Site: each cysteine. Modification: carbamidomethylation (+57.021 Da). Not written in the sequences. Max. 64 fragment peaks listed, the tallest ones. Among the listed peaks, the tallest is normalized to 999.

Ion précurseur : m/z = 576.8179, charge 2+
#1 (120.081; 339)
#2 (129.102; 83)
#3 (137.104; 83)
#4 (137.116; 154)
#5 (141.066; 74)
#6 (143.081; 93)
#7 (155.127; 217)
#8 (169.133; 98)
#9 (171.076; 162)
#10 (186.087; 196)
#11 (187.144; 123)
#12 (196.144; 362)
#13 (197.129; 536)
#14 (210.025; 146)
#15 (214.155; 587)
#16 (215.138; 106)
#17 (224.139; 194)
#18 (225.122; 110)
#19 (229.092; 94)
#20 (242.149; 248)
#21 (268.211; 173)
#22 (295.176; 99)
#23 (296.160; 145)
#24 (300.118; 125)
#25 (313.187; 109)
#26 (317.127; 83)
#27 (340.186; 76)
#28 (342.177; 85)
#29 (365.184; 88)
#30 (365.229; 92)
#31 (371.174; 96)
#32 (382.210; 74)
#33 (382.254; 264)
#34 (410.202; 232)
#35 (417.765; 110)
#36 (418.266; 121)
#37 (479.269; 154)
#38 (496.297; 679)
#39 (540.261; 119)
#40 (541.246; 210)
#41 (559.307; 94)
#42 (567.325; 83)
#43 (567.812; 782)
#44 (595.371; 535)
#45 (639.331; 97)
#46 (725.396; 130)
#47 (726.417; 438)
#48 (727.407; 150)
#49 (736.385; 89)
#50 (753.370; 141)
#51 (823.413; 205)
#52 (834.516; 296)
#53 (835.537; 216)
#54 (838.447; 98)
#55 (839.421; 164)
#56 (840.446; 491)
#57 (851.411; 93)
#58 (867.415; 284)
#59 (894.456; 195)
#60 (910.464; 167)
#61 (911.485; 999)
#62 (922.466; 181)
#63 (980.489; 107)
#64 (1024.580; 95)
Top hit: QLANMVNNLK(+8.01)
Est. probability: 99%
Calculated mass: 1151.6212 Da; Mass error: +0.0 ppm; Share of listed intensity explained: 62%; Bonds covered: 8 of 9; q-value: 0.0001; Source protein: E3 ubiquitin-protein ligase TRIM21 (TRIM21, P19474); Position in protein: 68-77; Protein's organism: Homo sapiens; Observed mass: 1151.621 Da
Fragment ions: 137.116 is y1-H2O, 155.127 is y1, 186.087 is int AN, 214.155 is a2, 224.139 is b2-H2O, 225.122 is b2-NH3, 229.092 is int NN, 242.149 is b2, 268.211 is y2, 295.176 is b3-H2O, 296.160 is b3-NH3, 313.187 is b3, 317.127 is int ANM, 342.177 is int NNL, 365.229 is y3-NH3, 382.254 is y3, 410.202 is b4-NH3, 479.269 is y4-NH3, 496.297 is y4, 540.261 is b5-H2O, 541.246 is b5-NH3, 567.812 is prec-H2O^2+, 595.371 is y5, 639.331 is b6-H2O, 753.370 is b7-H2O, 823.413 is y7-NH3, 840.446 is y7, 867.415 is b8-H2O, 894.456 is y8-NH3, 911.485 is y8, 980.489 is b9-H2O, 1024.580 is y9

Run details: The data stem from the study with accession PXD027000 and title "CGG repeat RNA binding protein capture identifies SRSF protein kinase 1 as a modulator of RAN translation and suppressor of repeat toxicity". Organism(s): Homo sapiens. The sample: strain: HEK293T; material: cells; extract: FLAG pull-down of PP7-tagged RNA. Digestion of the proteins employed trypsin. The mass spectrometer used was Orbitrap Fusion, with HCD as the fragmentation method.